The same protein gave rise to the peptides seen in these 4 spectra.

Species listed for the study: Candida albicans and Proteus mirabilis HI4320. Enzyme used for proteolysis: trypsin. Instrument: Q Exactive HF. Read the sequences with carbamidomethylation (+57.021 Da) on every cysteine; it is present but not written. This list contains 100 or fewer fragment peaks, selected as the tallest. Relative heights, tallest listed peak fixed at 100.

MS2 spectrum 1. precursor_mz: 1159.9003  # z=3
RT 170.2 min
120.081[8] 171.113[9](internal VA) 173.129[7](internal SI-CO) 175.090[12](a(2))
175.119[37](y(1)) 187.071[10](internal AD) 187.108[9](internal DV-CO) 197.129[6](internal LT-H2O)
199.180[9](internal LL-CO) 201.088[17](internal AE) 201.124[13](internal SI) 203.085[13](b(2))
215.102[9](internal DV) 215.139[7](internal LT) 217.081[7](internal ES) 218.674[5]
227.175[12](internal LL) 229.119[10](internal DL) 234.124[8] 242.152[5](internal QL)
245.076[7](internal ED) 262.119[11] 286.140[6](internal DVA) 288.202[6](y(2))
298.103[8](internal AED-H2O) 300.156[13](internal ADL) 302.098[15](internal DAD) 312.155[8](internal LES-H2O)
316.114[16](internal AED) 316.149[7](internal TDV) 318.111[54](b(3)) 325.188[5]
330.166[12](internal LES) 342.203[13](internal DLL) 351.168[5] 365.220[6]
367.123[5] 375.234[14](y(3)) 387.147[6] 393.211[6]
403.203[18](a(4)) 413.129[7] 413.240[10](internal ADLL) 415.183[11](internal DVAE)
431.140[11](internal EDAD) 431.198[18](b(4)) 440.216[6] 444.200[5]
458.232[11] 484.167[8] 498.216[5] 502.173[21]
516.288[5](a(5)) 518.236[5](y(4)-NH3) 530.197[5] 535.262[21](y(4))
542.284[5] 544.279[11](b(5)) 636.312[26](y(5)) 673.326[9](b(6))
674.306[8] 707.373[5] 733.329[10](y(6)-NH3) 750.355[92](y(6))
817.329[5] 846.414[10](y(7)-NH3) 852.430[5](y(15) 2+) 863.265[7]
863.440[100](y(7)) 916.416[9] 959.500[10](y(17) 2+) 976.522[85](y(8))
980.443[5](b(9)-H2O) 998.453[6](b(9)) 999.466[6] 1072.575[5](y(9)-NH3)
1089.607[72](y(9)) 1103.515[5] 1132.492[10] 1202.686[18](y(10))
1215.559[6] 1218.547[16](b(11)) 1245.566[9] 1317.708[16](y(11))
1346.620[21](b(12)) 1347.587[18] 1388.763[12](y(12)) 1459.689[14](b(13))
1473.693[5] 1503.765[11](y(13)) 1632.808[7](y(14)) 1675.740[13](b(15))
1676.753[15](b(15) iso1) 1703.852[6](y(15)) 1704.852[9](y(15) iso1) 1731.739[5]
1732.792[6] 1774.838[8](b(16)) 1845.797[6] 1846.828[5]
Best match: MADLLESTHGYQLTDVAEDADILLLNTCSIR
Confidence in the match: 99%

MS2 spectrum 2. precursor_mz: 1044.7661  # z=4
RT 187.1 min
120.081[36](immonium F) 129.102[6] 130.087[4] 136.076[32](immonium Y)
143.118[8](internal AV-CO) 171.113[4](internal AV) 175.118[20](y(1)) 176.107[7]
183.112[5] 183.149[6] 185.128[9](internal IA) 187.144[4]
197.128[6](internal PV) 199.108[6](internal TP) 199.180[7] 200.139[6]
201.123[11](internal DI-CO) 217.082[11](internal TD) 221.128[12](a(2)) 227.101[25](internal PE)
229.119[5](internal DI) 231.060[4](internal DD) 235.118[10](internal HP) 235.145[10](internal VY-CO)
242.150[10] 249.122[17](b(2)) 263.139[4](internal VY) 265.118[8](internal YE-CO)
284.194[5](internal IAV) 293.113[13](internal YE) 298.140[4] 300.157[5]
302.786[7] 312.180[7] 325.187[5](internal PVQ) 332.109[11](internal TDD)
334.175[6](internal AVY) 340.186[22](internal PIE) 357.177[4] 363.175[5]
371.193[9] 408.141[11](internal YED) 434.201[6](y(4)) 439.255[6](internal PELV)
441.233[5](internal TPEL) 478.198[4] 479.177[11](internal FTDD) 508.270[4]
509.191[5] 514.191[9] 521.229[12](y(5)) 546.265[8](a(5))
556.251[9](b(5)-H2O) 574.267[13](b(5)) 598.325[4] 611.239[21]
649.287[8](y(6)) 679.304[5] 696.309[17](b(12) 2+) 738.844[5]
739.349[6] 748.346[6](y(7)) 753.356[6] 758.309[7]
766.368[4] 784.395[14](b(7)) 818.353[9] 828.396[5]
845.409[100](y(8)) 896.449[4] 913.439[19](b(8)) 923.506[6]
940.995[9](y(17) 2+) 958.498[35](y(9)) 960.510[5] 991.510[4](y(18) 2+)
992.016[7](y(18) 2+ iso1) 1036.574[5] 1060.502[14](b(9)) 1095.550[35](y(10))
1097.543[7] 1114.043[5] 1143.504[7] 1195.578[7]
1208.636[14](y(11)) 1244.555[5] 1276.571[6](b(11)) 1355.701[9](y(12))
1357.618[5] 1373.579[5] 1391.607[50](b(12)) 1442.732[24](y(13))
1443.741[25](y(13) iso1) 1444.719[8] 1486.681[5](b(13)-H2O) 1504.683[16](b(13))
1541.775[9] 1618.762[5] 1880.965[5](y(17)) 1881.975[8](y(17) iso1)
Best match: FTTSHPIEFTDDIIAVYEDTPELVSFLHLPVQSGSDR
Confidence in the match: 99%

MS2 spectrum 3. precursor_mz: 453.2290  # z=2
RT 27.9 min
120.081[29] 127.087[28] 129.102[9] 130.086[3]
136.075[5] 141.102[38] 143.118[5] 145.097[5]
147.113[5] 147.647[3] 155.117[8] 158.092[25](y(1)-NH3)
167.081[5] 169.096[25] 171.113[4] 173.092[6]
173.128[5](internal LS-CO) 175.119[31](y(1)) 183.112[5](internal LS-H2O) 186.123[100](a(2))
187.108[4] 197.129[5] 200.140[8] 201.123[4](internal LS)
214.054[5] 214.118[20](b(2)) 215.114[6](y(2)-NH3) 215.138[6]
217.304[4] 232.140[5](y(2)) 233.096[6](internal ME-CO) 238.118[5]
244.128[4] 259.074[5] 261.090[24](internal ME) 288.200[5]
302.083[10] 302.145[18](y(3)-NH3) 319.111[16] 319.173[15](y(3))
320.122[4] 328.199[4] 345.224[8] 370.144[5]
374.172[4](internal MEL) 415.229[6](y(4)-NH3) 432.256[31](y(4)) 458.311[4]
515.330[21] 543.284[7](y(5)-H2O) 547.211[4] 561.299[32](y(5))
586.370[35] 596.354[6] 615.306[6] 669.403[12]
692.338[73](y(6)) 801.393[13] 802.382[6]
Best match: NVMELSGR
Confidence in the match: 99%
Probably mixed in: ATM[+15.9949]AGLGLR, charge 2, m/z 453.25; its peaks: b(2) 173.092, y(2) 288.200, y(3) 345.224, y(4) 458.311, y(5) 515.330, y(6) 586.370

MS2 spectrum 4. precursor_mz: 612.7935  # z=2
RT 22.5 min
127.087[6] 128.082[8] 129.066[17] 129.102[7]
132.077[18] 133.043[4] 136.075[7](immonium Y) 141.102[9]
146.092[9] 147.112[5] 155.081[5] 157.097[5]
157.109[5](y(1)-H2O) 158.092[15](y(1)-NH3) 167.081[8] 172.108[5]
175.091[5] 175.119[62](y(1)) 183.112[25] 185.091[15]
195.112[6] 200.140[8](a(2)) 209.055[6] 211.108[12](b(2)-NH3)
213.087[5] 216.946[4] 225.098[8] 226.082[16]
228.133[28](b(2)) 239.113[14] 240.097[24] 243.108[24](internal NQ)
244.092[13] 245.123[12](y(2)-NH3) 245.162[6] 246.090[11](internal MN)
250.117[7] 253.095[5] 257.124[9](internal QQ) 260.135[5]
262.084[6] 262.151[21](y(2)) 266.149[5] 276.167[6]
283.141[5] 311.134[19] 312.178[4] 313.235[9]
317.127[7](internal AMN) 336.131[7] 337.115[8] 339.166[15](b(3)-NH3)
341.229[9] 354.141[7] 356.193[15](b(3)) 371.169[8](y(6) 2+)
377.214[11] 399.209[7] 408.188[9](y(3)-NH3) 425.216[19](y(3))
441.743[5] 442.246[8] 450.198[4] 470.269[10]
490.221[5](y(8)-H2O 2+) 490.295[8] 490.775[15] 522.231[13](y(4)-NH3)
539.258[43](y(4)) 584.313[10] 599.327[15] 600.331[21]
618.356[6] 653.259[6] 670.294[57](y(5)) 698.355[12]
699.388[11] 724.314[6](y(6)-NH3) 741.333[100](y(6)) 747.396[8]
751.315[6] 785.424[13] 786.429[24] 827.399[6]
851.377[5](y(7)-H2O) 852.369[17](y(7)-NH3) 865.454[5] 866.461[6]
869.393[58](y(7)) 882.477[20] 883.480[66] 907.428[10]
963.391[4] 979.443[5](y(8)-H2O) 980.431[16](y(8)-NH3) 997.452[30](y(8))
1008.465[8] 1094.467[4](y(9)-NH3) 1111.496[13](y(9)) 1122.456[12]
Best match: INQQAMNYSR
Confidence in the match: 99%
Probably mixed in: AGDPPSVSLSHR, charge 2, m/z 611.81; its peaks: b(2) 129.066, b(3) 244.092, y(2) 312.178, y(3) 399.209, y(5) 599.327, y(7) 785.424, y(8) 882.477

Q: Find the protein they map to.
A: tRNA-2-methylthio-N(6)-dimethylallyladenosine synthase (miaB, B4EV28, Proteus mirabilis).

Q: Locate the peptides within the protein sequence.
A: MADLLESTHGYQLTDVAEDADILLLNTCSIR (24-54), FTTSHPIEFTDDIIAVYEDTPELVSFLHLPVQSGSDR (238-274), INQQAMNYSR (371-380), NVMELSGR (398-405).

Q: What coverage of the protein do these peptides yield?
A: That is 86 of 476 residues, so 18%.